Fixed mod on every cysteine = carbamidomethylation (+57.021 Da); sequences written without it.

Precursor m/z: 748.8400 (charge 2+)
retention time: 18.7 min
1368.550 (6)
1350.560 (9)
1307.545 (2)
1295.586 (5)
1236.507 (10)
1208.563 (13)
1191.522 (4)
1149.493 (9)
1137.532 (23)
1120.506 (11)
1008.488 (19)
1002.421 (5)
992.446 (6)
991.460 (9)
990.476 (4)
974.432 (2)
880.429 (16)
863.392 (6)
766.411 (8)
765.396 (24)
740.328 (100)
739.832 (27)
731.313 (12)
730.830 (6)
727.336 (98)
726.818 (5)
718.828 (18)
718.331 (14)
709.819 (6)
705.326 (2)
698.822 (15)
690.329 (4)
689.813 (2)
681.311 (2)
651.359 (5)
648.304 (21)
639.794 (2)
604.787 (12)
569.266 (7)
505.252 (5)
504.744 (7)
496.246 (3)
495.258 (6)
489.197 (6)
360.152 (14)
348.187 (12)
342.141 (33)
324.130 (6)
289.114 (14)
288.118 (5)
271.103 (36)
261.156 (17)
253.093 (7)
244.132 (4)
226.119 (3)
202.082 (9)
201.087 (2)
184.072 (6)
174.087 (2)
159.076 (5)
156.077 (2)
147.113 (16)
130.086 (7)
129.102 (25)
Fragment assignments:
147.11  y1 +K
261.16  y2 +N
348.19  y3 +S
495.26  y4 +F
651.36  y5 +R
765.40  y6 +N
880.43  y7 +D
1008.49  y8 +Q
504.74  y8^2
1137.53  y9 +E
569.27  y9^2
1208.56  y10 +A
604.79  y10^2
1295.59  y11 +S
648.30  y11^2
698.82  y12^2 +T
202.08  b2 +(+43.01)-GT
289.11  b3 +S
360.15  b4 +A
489.20  b5 +E
1002.42  b9
1149.49  b10 +F
1236.51  b11 +S
1350.56  b12 +N
129.10  y1-H2O
130.09  y1-NH3
244.13  y2-NH3
863.39  y7-NH3
990.48  y8-H2O
991.46  y8-NH3
1120.51  y9-NH3
1191.52  y10-NH3
639.79  y11-NH3^2
689.81  y12-H2O^2
184.07  b2-H2O
271.10  b3-H2O
342.14  b4-H2O
174.09  a2
974.43  a9
739.83  precursor-H2O^2
740.33  precursor-NH3^2
159.08  internal SA
201.09  internal AE
288.12  internal SAE
505.25  internal NRFS
Leading candidate: (+43.01)-GTSAEQDNRFSNK, confident, 99%
Chemical formula: C59H93N21O25
Calculated monoisotopic mass: 1495.6651 Da
Precursor mass error: +0.2 ppm
Bonds covered: 12 of 12
Source protein: Serine/arginine repetitive matrix protein 1 (SRRM1, Q8IYB3)
Protein's organism: Homo sapiens
Residues whose order the peaks leave open: none

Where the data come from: This one is from Homo sapiens. Sample details: strain: U2OS; treatment: untreated; time: 0 h; extract: His10-SUMO-2 conjugate purification (denaturing). The peptides come from proteins digested with trypsin. Spectra were acquired by HCD fragmentation.